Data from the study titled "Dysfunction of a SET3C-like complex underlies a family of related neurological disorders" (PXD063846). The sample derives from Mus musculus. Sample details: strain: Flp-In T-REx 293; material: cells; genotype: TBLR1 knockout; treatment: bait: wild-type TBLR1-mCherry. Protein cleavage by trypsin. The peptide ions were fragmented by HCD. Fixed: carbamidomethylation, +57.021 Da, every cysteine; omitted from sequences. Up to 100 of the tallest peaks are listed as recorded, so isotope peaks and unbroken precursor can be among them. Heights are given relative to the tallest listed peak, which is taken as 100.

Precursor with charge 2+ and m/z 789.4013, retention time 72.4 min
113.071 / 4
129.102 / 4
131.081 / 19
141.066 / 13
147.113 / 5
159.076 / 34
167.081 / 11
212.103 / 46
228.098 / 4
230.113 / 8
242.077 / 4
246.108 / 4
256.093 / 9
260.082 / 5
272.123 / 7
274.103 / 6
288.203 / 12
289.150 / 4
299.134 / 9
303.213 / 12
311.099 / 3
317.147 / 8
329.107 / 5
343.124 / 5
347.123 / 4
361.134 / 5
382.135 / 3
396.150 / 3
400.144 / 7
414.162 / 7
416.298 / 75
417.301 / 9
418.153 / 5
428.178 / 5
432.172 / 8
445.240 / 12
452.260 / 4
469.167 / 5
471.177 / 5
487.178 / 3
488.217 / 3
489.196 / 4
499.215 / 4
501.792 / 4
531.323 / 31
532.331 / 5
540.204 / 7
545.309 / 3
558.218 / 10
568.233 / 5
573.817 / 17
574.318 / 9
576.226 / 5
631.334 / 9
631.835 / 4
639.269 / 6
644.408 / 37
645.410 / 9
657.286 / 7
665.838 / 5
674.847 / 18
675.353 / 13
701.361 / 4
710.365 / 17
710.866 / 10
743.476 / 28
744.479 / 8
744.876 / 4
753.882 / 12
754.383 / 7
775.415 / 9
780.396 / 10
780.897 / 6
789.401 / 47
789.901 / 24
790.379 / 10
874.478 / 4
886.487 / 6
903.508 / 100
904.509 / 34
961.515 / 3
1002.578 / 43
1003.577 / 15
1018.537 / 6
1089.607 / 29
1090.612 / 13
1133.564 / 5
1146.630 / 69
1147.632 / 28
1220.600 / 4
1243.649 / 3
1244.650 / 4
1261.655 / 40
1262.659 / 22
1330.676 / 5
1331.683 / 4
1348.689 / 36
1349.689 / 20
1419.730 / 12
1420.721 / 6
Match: ASASDGSVCVLDLRK [99%]
PTMs: only the fixed ones | Molecular formula: C64H112N20O24S | Monoisotopic mass: 1576.7879 Da | Error: +0.1 ppm | Bond coverage: 14 of 14 | Neutral mass: 1576.788 Da | Cleavage: one end was not made by the enzyme | Order not fixed by the main ion series: none
Explained peaks: y1-H2O at 129.102 | a2 at 131.081 | b2-H2O at 141.066 | y1 at 147.113 | b2 at 159.076 | b3-H2O at 212.103 | int(SAS-H2O) at 228.098 | b3 at 230.113 | int(SAS) at 246.108 | int(ASD-H2O) at 256.093 | int(ASD) at 274.103 | a4 at 289.150 | b4-H2O at 299.134 | y2 at 303.213 | b4 at 317.147 | int(SASD) at 361.134 | b5-H2O at 414.162 | y3 at 416.298 | y3 iso1 at 417.301 | b5 at 432.172 | y7++ at 452.260 | int(CVLD) at 488.217 | b6 at 489.196 | y8++ at 501.792 | y4 at 531.323 | y4 iso1 at 532.331 | y9++ at 545.309 | b7-H2O at 558.218 | y10++ at 573.817 | y10++ iso1 at 574.318 | b7 at 576.226 | y11++ at 631.334 | y11++ iso1 at 631.835 | y5 at 644.408 | y5 iso1 at 645.410 | b8-H2O at 657.286 | y12-H2O++ at 665.838 | y12++ at 674.847 | y12++ iso1 at 675.353 | y13-H2O++ at 701.361 | y13++ at 710.365 | y13++ iso1 at 710.866 | y6 at 743.476 | y6 iso1 at 744.479 | y14-H2O++ at 744.876 | y14++ at 753.882 | y14++ iso1 at 754.383 | parent-H2O++ at 780.396 | parent-H2O++ iso1 at 780.897 | parent++ at 789.401 | parent++ iso1 at 789.901 | y7-NH3 at 886.487 | y7 at 903.508 | y7 iso1 at 904.509 | y8 at 1002.578 | y8 iso1 at 1003.577 | y9 at 1089.607 | y9 iso1 at 1090.612 | y10 at 1146.630 | y10 iso1 at 1147.632 | y11-H2O at 1243.649 | y11-H2O iso1 at 1244.650 | y11 at 1261.655 | y11 iso1 at 1262.659 | y12-H2O at 1330.676 | y12-H2O iso1 at 1331.683 | y12 at 1348.689 | y12 iso1 at 1349.689 | y13 at 1419.730